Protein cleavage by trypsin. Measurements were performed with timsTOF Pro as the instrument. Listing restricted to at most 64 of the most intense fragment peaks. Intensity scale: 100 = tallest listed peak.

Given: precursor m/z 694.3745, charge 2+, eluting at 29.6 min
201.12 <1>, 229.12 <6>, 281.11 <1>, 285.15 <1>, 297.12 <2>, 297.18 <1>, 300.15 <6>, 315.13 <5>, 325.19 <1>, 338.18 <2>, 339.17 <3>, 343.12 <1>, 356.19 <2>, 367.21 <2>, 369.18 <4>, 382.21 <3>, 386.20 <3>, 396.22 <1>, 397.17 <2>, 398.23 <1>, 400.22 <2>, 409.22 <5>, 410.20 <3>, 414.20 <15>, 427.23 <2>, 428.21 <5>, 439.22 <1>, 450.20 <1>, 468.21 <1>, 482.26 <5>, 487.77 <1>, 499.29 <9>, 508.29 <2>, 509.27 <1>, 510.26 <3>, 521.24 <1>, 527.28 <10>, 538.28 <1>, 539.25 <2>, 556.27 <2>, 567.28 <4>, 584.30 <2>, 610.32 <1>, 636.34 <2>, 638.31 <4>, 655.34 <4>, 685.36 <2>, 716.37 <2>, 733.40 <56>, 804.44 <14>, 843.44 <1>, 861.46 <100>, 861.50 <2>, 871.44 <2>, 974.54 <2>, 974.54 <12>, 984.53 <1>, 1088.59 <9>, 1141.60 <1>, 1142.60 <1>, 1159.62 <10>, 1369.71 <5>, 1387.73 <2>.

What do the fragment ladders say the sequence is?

The precursor at m/z 694.3745, charge 2+, has a neutral mass of 1386.734 Da.

Reading the y ions from the C-terminus, with water plus a proton (19.018) as the start:
y2 338.18: +319.16 = a gap, perhaps R + Y
y3 409.22: +71.04 = A
y4 508.29: +99.07 = V
y5 636.34: +128.05 = Q
y6 733.40: +97.06 = P
y7 804.44: +71.04 = A
y8 861.46: +57.02 = G
y9 974.54: +113.08 = L/I
y10 1088.59: +114.05 = N
y11 1159.62: +71.03 = A
Last y ion to whole peptide (MH+): 228.12 = a gap, perhaps D + L/I, or E + V

b fragments, read from the N-terminus, starting with one proton (1.007):
b2 229.12: +228.11 = a gap, perhaps D + L/I, or E + V, or M + P
b3 300.15: +71.03 = A
b4 414.20: +114.05 = N
b5 527.28: +113.08 = L/I
b6 584.30: +57.02 = G
b7 655.34: +71.04 = A

Result: <228.11>ANLGAPQVA<319.16>, incomplete where a mass is shown. Each L may be isoleucine.

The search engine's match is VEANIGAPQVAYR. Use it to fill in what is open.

The gap of 228.11 is VE, calculated 228.111.
The gap of 319.16 is YR, calculated 319.164.
Calculated mass 1386.726 Da; observed 1386.734 Da.

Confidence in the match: 0.99
Annotation: a2 = 201.12, b2 = 229.12, internal NIG = 285.15, internal EAN-H2O = 297.12, b3 = 300.15, internal EAN = 315.13, internal PQV = 325.19, y2 = 338.18, internal ANIG = 356.19, y6++ = 367.21, a4 = 386.20, internal APQV = 396.22, b4-NH3 = 397.17, y3 = 409.22, b4 = 414.20, internal EANI = 428.21, y9++ = 487.77, a5 = 499.29, y4 = 508.29, b5-H2O = 509.27, b5-NH3 = 510.26, b5 = 527.28, b6-NH3 = 567.28, b6 = 584.30, y5 = 636.34, b7-NH3 = 638.31, b7 = 655.34, precursor-H2O++ = 685.36, y6-NH3 = 716.37, y6 = 733.40, y7 = 804.44, y8 = 861.46, y9 = 974.54, y10 = 1088.59, y11-NH3 = 1142.60, y11 = 1159.62, precursor = 1387.73